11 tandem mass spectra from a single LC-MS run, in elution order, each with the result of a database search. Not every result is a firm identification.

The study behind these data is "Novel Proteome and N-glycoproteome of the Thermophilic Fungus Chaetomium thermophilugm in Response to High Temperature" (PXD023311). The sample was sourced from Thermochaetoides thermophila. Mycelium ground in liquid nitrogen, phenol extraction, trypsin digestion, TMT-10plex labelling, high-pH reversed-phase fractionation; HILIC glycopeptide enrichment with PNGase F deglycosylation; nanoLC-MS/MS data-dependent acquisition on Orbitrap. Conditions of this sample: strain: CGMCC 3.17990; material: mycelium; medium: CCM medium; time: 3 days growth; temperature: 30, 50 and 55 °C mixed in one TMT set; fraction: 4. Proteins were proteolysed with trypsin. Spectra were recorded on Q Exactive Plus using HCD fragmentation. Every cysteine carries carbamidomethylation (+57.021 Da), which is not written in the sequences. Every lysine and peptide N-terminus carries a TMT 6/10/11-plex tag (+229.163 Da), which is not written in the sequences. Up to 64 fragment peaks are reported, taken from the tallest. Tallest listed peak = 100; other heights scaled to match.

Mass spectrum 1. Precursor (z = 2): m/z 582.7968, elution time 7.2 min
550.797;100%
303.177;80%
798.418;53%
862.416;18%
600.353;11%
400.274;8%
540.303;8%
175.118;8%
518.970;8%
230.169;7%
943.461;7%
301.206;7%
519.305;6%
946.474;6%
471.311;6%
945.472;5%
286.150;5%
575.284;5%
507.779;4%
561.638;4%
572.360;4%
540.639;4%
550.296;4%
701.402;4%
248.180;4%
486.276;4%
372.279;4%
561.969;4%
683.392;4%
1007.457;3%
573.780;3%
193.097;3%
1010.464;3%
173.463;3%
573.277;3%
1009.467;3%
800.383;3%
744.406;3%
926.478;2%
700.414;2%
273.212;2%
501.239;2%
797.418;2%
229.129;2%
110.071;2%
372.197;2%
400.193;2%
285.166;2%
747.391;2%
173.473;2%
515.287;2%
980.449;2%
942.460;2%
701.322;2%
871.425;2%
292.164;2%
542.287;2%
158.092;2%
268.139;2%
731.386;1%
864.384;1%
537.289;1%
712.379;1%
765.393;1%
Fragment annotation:
175.118 → y(1)
303.177 → y(2)
864.384 → y(7)
301.206 → b(1)
400.274 → b(2)
471.311 → b(3)
600.353 → b(4)
747.391 → b(5)
862.416 → b(6)
158.092 → y(1)-NH3
285.166 → y(2)-H2O
286.150 → y(2)-NH3
400.193 → y(3)-H2O
501.239 → y(4)-CH4SO
701.322 → y(6)-CH4SO
800.383 → y(7)-CH4SO
683.392 → b(5)-CH4SO
798.418 → b(6)-CH4SO
926.478 → b(7)-CH4SO
273.212 → a(1)
372.279 → a(2)
572.360 → a(4)
550.797 → parent-CH4SO 2+
230.169 → intact tag
Best hit: AVAEM(+15.99)N(+0.98)QR
Chance of being right: 99%
Mods: oxidation on M5 and deamidation on N6
Explained intensity: 72%
Bond coverage: 7 of 7
Source protein: Polyadenylate-binding protein (CTHT_0042990, G0SAP2)
Residues whose order the peaks leave open: none

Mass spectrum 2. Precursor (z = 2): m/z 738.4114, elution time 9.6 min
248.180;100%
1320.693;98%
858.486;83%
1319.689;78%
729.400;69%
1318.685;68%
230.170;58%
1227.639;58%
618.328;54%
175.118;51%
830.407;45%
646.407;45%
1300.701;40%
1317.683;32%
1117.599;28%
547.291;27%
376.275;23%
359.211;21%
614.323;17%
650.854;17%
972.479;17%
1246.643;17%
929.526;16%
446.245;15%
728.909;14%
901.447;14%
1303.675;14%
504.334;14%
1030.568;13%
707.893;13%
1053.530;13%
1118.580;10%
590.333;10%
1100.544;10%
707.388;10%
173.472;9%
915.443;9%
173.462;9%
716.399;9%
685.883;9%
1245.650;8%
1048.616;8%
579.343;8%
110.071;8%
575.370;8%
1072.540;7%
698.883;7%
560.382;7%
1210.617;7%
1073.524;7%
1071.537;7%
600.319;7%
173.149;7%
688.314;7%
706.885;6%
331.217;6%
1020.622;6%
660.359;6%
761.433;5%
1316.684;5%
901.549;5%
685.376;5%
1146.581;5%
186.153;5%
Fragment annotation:
376.275 → y(1)
504.334 → y(2)
575.370 → y(3)
1030.568 → y(7)
1117.599 → y(8)
359.211 → b(1)
446.245 → b(2)
901.447 → b(6)
972.479 → b(7)
1100.544 → b(8)
331.217 → a(1)
547.291 → a(3)
1072.540 → a(8)
729.400 → parent-H2O 2+
230.170 → intact tag
Best hit: ESQ(+0.98)QTPAQK
Chance of being right: 15%
Competing matches: ESQQ(+0.98)TPAQK, probability 10%
Localization is not certain.

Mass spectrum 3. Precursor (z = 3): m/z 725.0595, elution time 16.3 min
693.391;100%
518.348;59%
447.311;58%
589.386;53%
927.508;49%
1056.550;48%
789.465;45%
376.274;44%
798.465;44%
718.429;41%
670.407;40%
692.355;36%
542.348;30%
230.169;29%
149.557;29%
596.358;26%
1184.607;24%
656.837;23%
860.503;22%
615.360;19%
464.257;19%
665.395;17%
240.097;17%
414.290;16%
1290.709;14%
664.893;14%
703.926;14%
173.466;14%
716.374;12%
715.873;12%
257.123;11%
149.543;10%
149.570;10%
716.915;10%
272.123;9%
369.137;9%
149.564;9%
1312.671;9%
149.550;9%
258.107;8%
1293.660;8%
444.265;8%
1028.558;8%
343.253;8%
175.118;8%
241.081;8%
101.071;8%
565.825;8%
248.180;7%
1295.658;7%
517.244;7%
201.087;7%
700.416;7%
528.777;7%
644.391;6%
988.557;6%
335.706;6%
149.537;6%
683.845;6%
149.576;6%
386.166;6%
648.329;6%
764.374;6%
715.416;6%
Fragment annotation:
376.274 → y(1)
447.311 → y(2)
518.348 → y(3)
589.386 → y(4)
718.429 → y(5)
789.465 → y(6)
860.503 → y(7)
988.557 → y(8)
343.253 → b(1)
414.290 → b(2)
542.348 → b(3)
670.407 → b(4)
798.465 → b(5)
927.508 → b(6)
1056.550 → b(7)
1184.607 → b(8)
1312.671 → b(9)
700.416 → y(5)-H2O
1028.558 → a(7)
201.087 → int AE
240.097 → int QE-H2O
257.123 → int QQ
258.107 → int QE
272.123 → int AAE
386.166 → int QQE
101.071 → immonium Q
230.169 → intact tag
Best hit: LAQQQEEQQAAEAAAK picked at isotope +1
Chance of being right: 99%
Mods: only the fixed ones
Explained intensity: 57%
Bond coverage: 15 of 15
Source protein: 1-phosphatidylinositol-4-phosphate 5-kinase (CTHT_0016710, G0S2C1)
Residues whose order the peaks leave open: none

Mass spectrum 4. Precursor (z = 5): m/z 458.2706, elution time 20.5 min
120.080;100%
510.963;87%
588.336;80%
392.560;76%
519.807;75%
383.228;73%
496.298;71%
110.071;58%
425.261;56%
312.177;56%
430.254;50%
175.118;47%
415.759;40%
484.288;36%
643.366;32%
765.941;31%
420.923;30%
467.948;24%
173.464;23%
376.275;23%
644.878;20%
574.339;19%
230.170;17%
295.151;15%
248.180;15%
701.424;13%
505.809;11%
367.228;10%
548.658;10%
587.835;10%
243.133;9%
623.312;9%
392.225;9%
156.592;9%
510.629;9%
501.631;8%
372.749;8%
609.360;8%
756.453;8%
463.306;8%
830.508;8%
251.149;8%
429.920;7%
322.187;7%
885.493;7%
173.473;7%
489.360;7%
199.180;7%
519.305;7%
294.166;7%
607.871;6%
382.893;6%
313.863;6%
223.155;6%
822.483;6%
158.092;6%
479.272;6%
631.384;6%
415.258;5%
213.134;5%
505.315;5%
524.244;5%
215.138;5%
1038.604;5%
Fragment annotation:
175.118 → y(1)
312.177 → y(2)
156.592 → y(2) 2+
425.261 → y(3)
213.134 → y(3) 2+
496.298 → y(4)
643.366 → y(5)
322.187 → y(5) 2+
756.453 → y(6)
885.493 → y(7)
830.508 → b(3)
415.759 → b(3) 2+
484.288 → b(4) 2+
1038.604 → b(5)
519.807 → b(5) 2+
588.336 → b(6) 2+
392.560 → b(6) 3+
644.878 → b(7) 2+
430.254 → b(7) 3+
701.424 → b(8) 2+
467.948 → b(8) 3+
765.941 → b(9) 2+
510.963 → b(9) 3+
822.483 → b(10) 2+
548.658 → b(10) 3+
158.092 → y(1)-NH3
294.166 → y(2)-H2O
295.151 → y(2)-NH3
479.272 → y(4)-NH3
215.138 → int LE-CO
223.155 → int HL-CO
243.133 → int LE
251.149 → int HL
110.071 → immonium H
120.080 → immonium F
230.170 → intact tag
Best hit: KQDHAHLLELFAIHR picked at isotope +1
Chance of being right: 99%
Mods: only the fixed ones
Explained intensity: 76%
Bond coverage: 12 of 14
Source protein: Uncharacterized protein (CTHT_0058820, G0SCY5)
Residues whose order the peaks leave open: K1-D3

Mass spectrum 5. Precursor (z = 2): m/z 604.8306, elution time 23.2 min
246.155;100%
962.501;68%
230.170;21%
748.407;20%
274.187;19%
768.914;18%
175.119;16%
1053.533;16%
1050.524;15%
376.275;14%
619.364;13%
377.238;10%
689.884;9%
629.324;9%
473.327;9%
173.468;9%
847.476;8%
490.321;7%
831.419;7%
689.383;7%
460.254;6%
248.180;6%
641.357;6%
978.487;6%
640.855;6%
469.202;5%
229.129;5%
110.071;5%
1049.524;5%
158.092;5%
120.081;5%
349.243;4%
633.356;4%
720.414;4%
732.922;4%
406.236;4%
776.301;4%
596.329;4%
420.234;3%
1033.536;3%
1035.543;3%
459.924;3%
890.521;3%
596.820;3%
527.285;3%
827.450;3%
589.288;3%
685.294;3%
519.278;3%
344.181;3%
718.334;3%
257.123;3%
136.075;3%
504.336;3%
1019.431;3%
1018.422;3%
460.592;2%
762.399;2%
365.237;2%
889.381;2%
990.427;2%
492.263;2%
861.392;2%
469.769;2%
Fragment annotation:
175.119 → y(1)
246.155 → y(2)
460.254 → y(4)
589.288 → y(5)
718.334 → y(6)
831.419 → y(7)
377.238 → b(1)
490.321 → b(2)
619.364 → b(3)
748.407 → b(4)
847.476 → b(5)
962.501 → b(6)
1033.536 → b(7)
158.092 → y(1)-NH3
229.129 → y(2)-NH3
349.243 → a(1)
720.414 → a(4)
120.081 → immonium F
230.170 → intact tag
Best hit: FLEEVDAR picked at isotope +1
Chance of being right: 99%
Mods: only the fixed ones
Explained intensity: 56%
Bond coverage: 7 of 7
Source protein: DUF1749-domain-containing protein (CTHT_0024570, G0S5F0)
Residues whose order the peaks leave open: none

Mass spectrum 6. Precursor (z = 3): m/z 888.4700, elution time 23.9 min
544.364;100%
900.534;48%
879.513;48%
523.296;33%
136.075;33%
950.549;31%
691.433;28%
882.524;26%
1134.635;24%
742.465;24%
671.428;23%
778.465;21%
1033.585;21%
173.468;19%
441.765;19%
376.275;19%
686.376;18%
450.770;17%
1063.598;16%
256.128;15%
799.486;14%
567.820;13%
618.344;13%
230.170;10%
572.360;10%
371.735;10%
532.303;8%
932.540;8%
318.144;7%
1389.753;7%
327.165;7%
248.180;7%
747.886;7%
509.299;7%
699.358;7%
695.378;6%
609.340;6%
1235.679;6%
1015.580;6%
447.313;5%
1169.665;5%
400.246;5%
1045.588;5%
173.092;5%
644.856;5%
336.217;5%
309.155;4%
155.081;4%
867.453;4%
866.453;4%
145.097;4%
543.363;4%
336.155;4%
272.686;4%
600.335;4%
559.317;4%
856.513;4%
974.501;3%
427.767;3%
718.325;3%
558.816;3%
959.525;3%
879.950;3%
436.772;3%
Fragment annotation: none made
Best hit: unidentified

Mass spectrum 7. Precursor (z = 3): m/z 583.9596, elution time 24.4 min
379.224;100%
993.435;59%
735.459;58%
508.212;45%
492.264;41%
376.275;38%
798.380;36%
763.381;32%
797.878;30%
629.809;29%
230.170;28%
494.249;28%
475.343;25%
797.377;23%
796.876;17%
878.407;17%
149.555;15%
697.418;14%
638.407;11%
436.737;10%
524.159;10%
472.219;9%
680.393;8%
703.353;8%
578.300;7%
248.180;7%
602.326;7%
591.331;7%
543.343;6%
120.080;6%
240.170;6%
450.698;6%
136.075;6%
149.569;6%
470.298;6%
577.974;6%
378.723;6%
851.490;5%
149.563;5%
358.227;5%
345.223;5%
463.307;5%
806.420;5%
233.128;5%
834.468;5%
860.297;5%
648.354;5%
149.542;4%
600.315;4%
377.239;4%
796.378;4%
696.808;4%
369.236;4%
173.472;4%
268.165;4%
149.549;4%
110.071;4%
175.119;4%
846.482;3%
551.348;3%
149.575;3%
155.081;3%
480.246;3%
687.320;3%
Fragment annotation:
376.275 → y(1)
475.343 → y(2)
638.407 → y(3)
735.459 → y(4)
436.737 → y(5) 2+
494.249 → y(6) 2+
629.809 → y(9) 2+
687.320 → y(10) 2+
377.239 → b(1)
492.264 → b(2)
591.331 → b(3)
648.354 → b(4)
763.381 → b(5)
878.407 → b(6)
120.080 → immonium F
136.075 → immonium Y
230.170 → intact tag
Best hit: FDVGDDDPYVK, carrying a sodium ion in place of a proton (+21.982 Da) at an undetermined site
Chance of being right: 90%
Source protein: DJ-1/PfpI domain-containing protein (CTHT_0033250, G0S5K2)

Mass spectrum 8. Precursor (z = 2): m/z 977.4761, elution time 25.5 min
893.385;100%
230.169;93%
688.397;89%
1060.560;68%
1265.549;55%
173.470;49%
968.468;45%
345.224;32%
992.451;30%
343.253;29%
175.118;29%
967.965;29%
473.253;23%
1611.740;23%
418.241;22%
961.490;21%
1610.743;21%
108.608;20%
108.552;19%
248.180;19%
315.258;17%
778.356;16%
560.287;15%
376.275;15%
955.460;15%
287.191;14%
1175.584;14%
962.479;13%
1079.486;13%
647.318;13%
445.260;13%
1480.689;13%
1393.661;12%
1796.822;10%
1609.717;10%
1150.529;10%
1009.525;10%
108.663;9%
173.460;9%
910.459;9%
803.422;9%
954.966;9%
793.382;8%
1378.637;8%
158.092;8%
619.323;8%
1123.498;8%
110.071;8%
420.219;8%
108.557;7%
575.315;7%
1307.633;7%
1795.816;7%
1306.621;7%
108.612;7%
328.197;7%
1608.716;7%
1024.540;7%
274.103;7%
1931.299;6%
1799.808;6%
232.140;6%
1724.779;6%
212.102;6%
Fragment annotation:
175.118 → y(1)
232.140 → y(2)
345.224 → y(3)
575.315 → y(5)
688.397 → y(6)
803.422 → y(7)
961.490 → y(9)
1060.560 → y(10)
1175.584 → y(11)
1306.621 → y(12)
1393.661 → y(13)
1480.689 → y(14)
287.191 → b(1)
473.253 → b(3)
560.287 → b(4)
647.318 → b(5)
778.356 → b(6)
893.385 → b(7)
992.451 → b(8)
1079.486 → b(9)
1150.529 → b(10)
1265.549 → b(11)
1378.637 → b(12)
1608.716 → b(14)
158.092 → y(1)-NH3
328.197 → y(3)-NH3
445.260 → a(3)
619.323 → a(5)
967.965 → parent-H2O 2+
968.468 → parent-NH3 2+
274.103 → int GES
230.169 → intact tag
1307.633 → y(12) iso1
1609.717 → b(14) iso1
Best hit: GGESSMDVSADLTELGR picked at isotope +1
Chance of being right: 99%
Mods: only the fixed ones
Explained intensity: 68%
Bond coverage: 14 of 16
Source protein: Carbohydrate kinase PfkB domain-containing protein (CTHT_0054230, G0SBN7)
Residues whose order the peaks leave open: G2-E3, T13-E14

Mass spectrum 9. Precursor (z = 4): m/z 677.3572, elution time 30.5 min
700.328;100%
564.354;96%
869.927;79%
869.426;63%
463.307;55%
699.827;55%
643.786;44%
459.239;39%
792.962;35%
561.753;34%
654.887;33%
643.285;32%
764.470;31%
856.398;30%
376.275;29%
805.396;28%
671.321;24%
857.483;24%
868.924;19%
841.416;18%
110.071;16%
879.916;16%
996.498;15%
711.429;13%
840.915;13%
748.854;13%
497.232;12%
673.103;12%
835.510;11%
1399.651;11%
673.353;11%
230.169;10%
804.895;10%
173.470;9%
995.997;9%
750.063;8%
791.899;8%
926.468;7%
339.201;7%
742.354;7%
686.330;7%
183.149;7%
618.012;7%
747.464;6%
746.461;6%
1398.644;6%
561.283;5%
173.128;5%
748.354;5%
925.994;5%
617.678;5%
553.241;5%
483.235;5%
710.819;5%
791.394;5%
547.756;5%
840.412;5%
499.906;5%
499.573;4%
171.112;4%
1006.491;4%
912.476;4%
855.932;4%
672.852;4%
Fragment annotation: none made
Best hit: no peptide assigned

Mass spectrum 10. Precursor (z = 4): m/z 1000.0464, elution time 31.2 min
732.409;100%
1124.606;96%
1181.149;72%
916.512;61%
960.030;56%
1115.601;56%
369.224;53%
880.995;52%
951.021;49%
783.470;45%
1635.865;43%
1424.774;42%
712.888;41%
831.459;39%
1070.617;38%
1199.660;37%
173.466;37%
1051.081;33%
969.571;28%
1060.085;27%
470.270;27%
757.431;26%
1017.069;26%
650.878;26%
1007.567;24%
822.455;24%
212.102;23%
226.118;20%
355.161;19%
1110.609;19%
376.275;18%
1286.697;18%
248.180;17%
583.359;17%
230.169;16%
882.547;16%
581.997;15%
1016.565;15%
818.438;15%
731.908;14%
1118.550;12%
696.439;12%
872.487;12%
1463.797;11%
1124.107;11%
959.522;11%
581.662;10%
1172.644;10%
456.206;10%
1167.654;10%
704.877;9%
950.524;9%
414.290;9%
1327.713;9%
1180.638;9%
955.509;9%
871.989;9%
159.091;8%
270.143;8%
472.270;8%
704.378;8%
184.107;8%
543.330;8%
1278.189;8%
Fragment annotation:
369.224 → y(3)
470.270 → y(4)
583.359 → y(5)
696.439 → y(6)
783.470 → y(7)
882.547 → y(8)
969.571 → y(9)
1070.617 → y(10)
1199.660 → y(11)
1327.713 → y(12)
1424.774 → y(13)
712.888 → y(13) 2+
1635.865 → y(15)
818.438 → y(15) 2+
414.290 → b(2)
543.330 → b(3)
757.431 → b(5)
650.878 → b(8) 2+
732.409 → b(9) 2+
831.459 → b(11) 2+
880.995 → b(12) 2+
916.512 → b(13) 2+
960.030 → b(14) 2+
1016.565 → b(15) 2+
1060.085 → b(16) 2+
1124.606 → b(17) 2+
1181.149 → b(18) 2+
1286.697 → b(20) 2+
704.378 → y(13)-NH3 2+
822.455 → b(11)-H2O 2+
871.989 → b(12)-H2O 2+
872.487 → b(12)-NH3 2+
951.021 → b(14)-H2O 2+
1007.567 → b(15)-H2O 2+
1051.081 → b(16)-H2O 2+
1115.601 → b(17)-H2O 2+
1172.644 → b(18)-NH3 2+
1278.189 → b(20)-NH3 2+
184.107 → int PN-CO
212.102 → int PN
226.118 → int PQ
355.161 → int PQE
456.206 → int PQET
230.169 → intact tag
704.877 → y(13)-NH3 2+ iso1
1017.069 → b(15) 2+ iso1
Best hit: AIEVDGKEYPTVASLSELPNPQETSVSIITPPR picked at isotope +1
Chance of being right: 99%
Mods: only the fixed ones
Explained intensity: 85%
Bond coverage: 24 of 32
Source protein: CoA-binding domain-containing protein (CTHT_0036710, G0S7L1)
Residues whose order the peaks leave open: A1-I2, V4-D5, G6-E8, P10-T11, P19-N20, P31-R33

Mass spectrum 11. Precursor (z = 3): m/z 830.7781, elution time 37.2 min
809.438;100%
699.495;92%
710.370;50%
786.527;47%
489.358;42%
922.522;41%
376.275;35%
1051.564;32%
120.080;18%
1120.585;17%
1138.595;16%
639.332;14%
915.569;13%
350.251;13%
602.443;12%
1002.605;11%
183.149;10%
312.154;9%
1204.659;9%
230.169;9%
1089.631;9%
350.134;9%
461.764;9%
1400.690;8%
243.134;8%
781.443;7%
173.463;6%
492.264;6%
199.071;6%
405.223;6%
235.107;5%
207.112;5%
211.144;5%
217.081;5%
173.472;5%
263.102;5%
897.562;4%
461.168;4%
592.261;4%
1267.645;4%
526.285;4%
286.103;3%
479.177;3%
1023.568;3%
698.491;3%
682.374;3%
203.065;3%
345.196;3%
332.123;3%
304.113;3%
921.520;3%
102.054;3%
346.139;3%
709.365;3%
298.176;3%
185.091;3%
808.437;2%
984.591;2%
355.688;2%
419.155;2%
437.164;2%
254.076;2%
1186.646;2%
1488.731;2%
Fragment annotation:
376.275 → y(1)
489.358 → y(2)
602.443 → y(3)
699.495 → y(4)
350.251 → y(4) 2+
786.527 → y(5)
915.569 → y(6)
1002.605 → y(7)
1089.631 → y(8)
1204.659 → y(9)
345.196 → b(1)
492.264 → b(2)
639.332 → b(3)
710.370 → b(4)
809.438 → b(5)
922.522 → b(6)
1051.564 → b(7)
1138.595 → b(8)
1400.690 → b(10)
897.562 → y(6)-H2O
984.591 → y(7)-H2O
1186.646 → y(9)-H2O
1120.585 → b(8)-H2O
1267.645 → b(9)-H2O
682.374 → a(4)
781.443 → a(5)
1023.568 → a(7)
183.149 → int PI-CO
185.091 → int SP
199.071 → int ES-H2O
203.065 → int DS
207.112 → int SF-CO
211.144 → int PI
217.081 → int ES
235.107 → int SF
243.134 → int LE
263.102 → int FD
286.103 → int SSE-H2O
298.176 → int SPI
304.113 → int SSE
332.123 → int SFD-H2O
350.134 → int SFD
437.164 → int SFDS
479.177 → int ESFD
102.054 → immonium E
120.080 → immonium F
230.169 → intact tag
Best hit: DFFAVLESFDSSESPILK picked at isotope +1
Chance of being right: 99%
Mods: only the fixed ones
Explained intensity: 91%
Bond coverage: 17 of 17
Source protein: Uncharacterized protein (CTHT_0016300, G0S281)
Residues whose order the peaks leave open: none